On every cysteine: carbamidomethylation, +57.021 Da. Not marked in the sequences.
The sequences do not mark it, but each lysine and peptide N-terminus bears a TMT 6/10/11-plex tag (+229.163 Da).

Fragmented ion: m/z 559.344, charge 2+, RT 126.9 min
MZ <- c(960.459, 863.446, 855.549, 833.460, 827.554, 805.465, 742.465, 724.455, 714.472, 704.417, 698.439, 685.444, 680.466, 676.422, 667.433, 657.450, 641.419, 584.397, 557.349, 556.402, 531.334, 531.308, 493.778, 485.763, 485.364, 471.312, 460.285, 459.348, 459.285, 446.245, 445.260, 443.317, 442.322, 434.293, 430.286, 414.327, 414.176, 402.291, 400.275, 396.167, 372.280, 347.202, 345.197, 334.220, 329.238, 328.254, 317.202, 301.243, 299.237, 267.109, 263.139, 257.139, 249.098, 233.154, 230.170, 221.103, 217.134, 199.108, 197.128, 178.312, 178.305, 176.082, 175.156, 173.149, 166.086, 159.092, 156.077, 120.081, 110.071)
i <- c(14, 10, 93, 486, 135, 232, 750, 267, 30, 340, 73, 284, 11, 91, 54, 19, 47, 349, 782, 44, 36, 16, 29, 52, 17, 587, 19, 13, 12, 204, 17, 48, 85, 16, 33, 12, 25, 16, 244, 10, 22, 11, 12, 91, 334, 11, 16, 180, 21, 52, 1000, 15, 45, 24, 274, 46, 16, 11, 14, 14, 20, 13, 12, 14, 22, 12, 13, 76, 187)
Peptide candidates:
- VAALTGLPF [0.99]
Elemental formula: C51[13C]4H89N10[15N]O13
Calculated monoisotopic mass: 1116.6746 Da
Explained intensity: 59%
Bonds covered: 8 of 8
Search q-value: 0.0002
Protein match: Fumarate hydratase, mitochondrial (Fh, P97807)
Location: 294-302
Species: Mus musculus
Fragment ions:
120.081: immonium F
166.086: y1
230.170: tag ion
263.139: y2
301.243: a1
329.238: b1
372.280: a2
400.275: b2
443.317: a3
471.312: b3
556.402: a4
584.397: b4
657.450: a5
667.433: b5-H2O
685.444: b5
714.472: a6
724.455: b6-H2O
742.465: b6
827.554: a7
855.549: b7

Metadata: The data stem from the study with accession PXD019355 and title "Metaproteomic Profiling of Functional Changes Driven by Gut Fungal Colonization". The material is from Mus musculus. Gnotobiotic mice were colonized with a bacterial consortium, a fungal consortium, both, or kept germ-free to study how gut fungi change the host proteome. Jejunal tissue was analysed with TMT 6-plex labelling, with several samples mixed in each run. Digested with trypsin. Run on Orbitrap Fusion Lumos, fragmented with HCD.